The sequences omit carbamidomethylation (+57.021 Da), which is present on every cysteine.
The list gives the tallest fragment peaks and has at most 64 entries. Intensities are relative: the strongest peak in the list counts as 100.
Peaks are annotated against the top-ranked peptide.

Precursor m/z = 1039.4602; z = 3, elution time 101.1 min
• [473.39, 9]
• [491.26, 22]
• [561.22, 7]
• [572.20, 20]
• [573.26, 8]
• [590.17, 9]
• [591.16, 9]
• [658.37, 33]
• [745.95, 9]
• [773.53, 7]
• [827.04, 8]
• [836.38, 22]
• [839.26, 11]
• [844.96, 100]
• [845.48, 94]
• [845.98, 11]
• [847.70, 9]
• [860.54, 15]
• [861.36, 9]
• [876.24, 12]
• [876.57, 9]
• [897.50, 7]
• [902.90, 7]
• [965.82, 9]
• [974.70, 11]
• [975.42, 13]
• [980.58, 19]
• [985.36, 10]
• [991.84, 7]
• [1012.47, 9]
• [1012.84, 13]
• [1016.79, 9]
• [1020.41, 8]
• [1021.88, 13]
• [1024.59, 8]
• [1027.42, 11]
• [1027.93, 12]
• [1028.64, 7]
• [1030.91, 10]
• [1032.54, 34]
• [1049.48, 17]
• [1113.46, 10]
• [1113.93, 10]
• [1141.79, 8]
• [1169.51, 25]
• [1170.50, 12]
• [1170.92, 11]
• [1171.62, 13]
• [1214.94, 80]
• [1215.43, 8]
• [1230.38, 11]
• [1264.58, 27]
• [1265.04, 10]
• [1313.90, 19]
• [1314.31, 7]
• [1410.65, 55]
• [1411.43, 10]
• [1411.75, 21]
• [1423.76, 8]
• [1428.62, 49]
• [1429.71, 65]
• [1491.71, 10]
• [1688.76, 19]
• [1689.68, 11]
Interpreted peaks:
mz,ion
658.37,y(5)
773.53,y(6)
860.54,y(7)
975.42,y(8)
1032.54,y(9)
1169.51,y(10)
745.95,y(13) 2+
1688.76,y(15)
844.96,y(15) 2+
902.90,y(16) 2+
980.58,y(18) 2+
1049.48,y(19) 2+
1113.46,y(20) 2+
1170.92,y(21) 2+
1214.94,y(22) 2+
1313.90,y(24) 2+
876.24,y(24) 3+
491.26,b(3)
590.17,b(4)
1020.41,b(8)
1428.62,b(12)
974.70,b(17) 2+
1230.38,b(22) 2+
572.20,b(4)-H2O
1410.65,b(12)-H2O
573.26,b(4)-H2O iso1
861.36,y(7) iso1
1170.50,y(10) iso1
1689.68,y(15) iso1
Best candidate: [+27.9949]-FWEVVSDEHGVDPTGTYHGDSDLQLER
ID confidence: moderate
Precursor neutral mass: 3115.359 Da

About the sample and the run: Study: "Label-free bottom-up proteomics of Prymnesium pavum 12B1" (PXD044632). Species: Prymnesium parvum. Conditions of this sample: strain: 12B1; material: lyophilized cell pellet; extract: tryptic peptides (urea/SDS lysate). Proteolysis was carried out with trypsin. Acquisition details: instrument Orbitrap Fusion, fragmentation CID. Fragment masses are of low resolution, good to about 0.5 m/z.